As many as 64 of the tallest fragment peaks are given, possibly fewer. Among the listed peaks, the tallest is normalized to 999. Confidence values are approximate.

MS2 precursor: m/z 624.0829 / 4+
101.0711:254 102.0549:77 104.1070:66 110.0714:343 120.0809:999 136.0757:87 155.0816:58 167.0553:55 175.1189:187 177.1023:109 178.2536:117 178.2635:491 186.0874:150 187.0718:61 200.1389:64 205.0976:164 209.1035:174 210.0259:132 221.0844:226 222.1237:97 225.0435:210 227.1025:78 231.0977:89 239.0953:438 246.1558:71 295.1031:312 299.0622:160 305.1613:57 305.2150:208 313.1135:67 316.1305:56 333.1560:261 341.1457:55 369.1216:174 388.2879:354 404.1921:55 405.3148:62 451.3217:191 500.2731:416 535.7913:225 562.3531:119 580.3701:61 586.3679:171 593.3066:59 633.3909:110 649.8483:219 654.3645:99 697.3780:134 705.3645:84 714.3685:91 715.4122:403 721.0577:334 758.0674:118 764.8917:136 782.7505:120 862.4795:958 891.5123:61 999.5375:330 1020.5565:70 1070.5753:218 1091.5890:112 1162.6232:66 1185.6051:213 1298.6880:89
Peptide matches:
- FGQAEK(+304.21)TELDAHFENLLAR	99%
Formula: C105[13C]7H174N28[15N]2O34; Monoisotopic mass: 2492.2984 Da; Share of listed intensity explained: 66%; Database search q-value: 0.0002; Protein match: Endophilin-B2 (Sh3glb2, Q8R3V5); Protein positions: 27-45
Assigned peaks:
| m/z | ion |
|---|---|
| 101.0711 | imm Q |
| 102.0549 | imm E |
| 110.0714 | imm H |
| 120.0809 | imm F |
| 175.1189 | y1 |
| 177.1023 | a2 |
| 186.0874 | internal GQ |
| 187.0718 | internal DA |
| 205.0976 | b2 |
| 209.1035 | internal AH |
| 231.0977 | internal TE |
| 246.1558 | y2 |
| 305.1613 | a3 |
| 305.2150 | whole tag |
| 316.1305 | b3-17 |
| 333.1560 | b3 |
| 404.1921 | b4 |
| 500.2731 | y8(2+) |
| 535.7913 | y9(2+) |
| 562.3531 | internal EK(+304.21) |
| 586.3679 | y5 |
| 593.3066 | y10(2+) |
| 633.3909 | internal AEK(+304.21) |
| 649.8483 | y11(2+) |
| 654.3645 | y14(3+) |
| 697.3780 | y15(3+) |
| 705.3645 | y12-18(2+) |
| 714.3685 | y12(2+) |
| 715.4122 | y6 |
| 721.0577 | y16(3+) |
| 764.8917 | y13(2+) |
| 782.7505 | y18(3+) |
| 862.4795 | y7 |
| 999.5375 | y8 |
| 1070.5753 | y9 |
| 1185.6051 | y10 |
| 1298.6880 | y11 |

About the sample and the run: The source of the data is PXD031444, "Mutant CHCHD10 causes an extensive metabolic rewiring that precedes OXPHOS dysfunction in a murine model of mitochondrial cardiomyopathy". Taxonomy: Mus musculus. The sample: material: heart. enzyme=trypsin. Spectra were acquired by HCD fragmentation; the instrument was Orbitrap Fusion Lumos.